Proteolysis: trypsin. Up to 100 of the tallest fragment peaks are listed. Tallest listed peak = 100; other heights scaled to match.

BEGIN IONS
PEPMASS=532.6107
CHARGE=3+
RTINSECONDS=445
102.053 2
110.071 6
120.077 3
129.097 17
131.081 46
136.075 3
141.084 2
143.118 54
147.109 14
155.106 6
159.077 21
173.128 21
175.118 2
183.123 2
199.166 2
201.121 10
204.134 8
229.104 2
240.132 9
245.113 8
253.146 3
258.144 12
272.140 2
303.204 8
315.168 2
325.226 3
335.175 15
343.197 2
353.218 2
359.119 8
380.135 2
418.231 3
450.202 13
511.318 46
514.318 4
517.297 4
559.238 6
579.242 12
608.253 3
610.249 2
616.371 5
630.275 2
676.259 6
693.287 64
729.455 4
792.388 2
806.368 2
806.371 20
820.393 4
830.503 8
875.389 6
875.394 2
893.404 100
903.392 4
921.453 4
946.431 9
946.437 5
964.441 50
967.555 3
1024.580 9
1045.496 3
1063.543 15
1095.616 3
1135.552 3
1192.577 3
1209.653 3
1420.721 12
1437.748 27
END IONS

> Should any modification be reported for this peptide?
Modifications to report: none.

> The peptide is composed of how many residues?
A total of 17 residues.

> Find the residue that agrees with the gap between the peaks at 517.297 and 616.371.
For a gap of 99.074, the match is valine (V), with residue mass 99.068.

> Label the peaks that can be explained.
303.20: y3 +GVK, 418.23: y4 +D, 517.30: y5 +V, 616.37: y6 +V, 729.46: y7 +I, 830.50: y8 +T, 967.56: y9 +H, 1024.58: y10 +G, 1095.62: y11 +A, 1209.65: y12 +N, 1437.75: y15 +GGN, 159.08: b2 +SA, 1420.72: y15-NH3, 131.08: a2, 110.07: immonium H

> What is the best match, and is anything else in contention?
#1 SAGGNNAGHTIVVDGVK [99%]
Likely also present: VASINEDMGK, 2+, precursor 532.26. Ions: 204.13: y2, 258.14: b3, 335.18: y3, 450.20: y4, 579.24: y5, 693.29: y6, 806.37: y7, 893.40: y8, 964.44: y9